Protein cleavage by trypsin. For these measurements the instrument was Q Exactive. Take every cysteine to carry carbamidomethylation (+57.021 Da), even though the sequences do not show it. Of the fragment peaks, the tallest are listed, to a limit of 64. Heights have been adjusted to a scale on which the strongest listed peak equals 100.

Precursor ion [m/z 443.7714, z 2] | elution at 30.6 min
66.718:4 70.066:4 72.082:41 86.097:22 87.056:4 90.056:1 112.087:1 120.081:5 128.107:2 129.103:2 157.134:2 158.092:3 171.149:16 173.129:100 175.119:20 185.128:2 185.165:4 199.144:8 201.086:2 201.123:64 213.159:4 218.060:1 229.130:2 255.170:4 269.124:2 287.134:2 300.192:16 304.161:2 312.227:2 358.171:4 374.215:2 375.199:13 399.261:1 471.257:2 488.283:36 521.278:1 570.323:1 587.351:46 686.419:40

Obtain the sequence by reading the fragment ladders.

For the precursor at m/z 443.7714 in charge state 2+, the neutral mass is 885.528 Da.

Starting from water plus a proton (19.018), the y series reads from the C-terminus:
y1 175.119: +156.101 = R
y2 304.161: +129.042 = E
y3 375.199: +71.038 = A
y4 488.283: +113.084 = L/I
y5 587.351: +99.068 = V
y6 686.419: +99.068 = V
How far from the last y ion to MH+? 200.12 = a gap that fits L/I + S, or T + V (order open)

With a proton (1.007) as the starting point, the b ladder from the N-terminus reads:
b2 201.123: +200.116 = a gap that fits L/I + S, or T + V (order open)
b3 300.192: +99.069 = V
b4 399.261: +99.069 = V

That gives <200.116>VVLAER; these steps do not settle the rest. Mass does not tell L from I, so L stands for either.

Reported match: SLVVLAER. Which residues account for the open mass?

200.116 = SL (calculated 200.116)
The peptide's calculated mass is 885.528 Da.

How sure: 0.99
Peak annotations: 72.08 imm V, 86.10 imm L/I, 112.09 imm R-NH3, 157.13 internal LA-CO, 158.09 y1-NH3, 171.15 internal VV-CO, 173.13 a2, 175.12 y1, 185.13 internal LA, 185.17 internal LV-CO, 199.14 internal VV, 201.09 internal AE, 201.12 b2, 213.16 internal LV, 287.13 y2-NH3, 300.19 b3, 304.16 y2, 312.23 internal LVV, 358.17 y3-NH3, 375.20 y3, 399.26 b4, 471.26 y4-NH3, 488.28 y4, 570.32 y5-NH3, 587.35 y5, 686.42 y6